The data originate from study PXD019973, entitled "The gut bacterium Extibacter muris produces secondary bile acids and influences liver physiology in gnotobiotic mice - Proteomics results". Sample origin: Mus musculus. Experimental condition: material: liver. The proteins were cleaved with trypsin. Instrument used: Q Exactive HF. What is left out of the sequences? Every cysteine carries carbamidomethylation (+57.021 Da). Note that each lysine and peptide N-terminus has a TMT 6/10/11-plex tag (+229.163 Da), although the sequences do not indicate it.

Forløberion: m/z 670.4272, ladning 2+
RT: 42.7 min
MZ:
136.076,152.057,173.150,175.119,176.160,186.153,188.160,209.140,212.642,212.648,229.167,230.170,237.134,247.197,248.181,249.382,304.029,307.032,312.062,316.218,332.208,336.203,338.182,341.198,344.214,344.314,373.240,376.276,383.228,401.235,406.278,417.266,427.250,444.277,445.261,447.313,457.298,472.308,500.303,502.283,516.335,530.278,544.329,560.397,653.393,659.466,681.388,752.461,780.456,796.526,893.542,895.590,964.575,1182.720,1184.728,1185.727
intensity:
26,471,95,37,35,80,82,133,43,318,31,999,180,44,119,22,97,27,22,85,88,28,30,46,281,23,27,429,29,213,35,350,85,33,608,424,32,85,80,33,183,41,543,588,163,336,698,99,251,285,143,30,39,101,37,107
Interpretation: NTVHVLAK (99%)
Intensity explained: 74%; Backbone bonds with an ion: 7 of 7; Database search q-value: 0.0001; Source protein: Uricase (Uox, P25688); Species: Mus musculus; Measured neutral mass: 1338.840 Da; Order not fixed by the main ion series: none
Labelled peaks:
209.140: int(VH-CO)
230.170: tag ion
237.134: int(VH)
316.218: a(1)
336.203: int(VHV)
338.182: int(TVH)
341.198: b(4)++
344.214: b(1)
376.276: y(1)
417.266: a(2)
427.250: b(2)-H2O
445.261: b(2)
447.313: y(2)
516.335: a(3)
544.329: b(3)
560.397: y(3)
653.393: a(4)
659.466: y(4)
681.388: b(4)
752.461: a(5)
780.456: b(5)
796.526: y(5)
893.542: b(6)
895.590: y(6)
964.575: b(7)